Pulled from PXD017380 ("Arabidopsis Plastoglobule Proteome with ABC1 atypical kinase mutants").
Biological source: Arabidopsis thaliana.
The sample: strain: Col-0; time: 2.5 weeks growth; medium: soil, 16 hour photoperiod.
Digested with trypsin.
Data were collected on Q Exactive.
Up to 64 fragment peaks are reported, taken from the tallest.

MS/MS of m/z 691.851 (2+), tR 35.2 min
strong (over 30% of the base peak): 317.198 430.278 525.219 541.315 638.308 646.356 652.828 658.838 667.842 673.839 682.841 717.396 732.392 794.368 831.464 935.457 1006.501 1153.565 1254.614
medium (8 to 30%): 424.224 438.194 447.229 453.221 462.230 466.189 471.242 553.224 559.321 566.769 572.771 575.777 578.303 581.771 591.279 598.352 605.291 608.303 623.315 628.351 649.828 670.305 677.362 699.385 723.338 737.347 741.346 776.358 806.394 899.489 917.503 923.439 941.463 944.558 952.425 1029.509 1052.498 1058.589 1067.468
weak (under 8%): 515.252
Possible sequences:
* ALQESLASELAAR + an aluminium ion in place of three protons (+23.958 Da) (site open): very likely
Neutral mass: 1381.687 Da
Ions assigned: 317.198 (y3), 430.278 (y4), 438.194 (a4), 466.189 (b4), 541.315 (y5-H2O), 553.224 (b5), 559.321 (y5), 591.279 (y11-NH3++), 628.351 (y6-H2O), 646.356 (y6), 682.841 (p-H2O++), 699.385 (y7-H2O), 717.396 (y7), 737.347 (b7), 899.489 (y9-H2O), 917.503 (y9), 1052.498 (y10-H2O)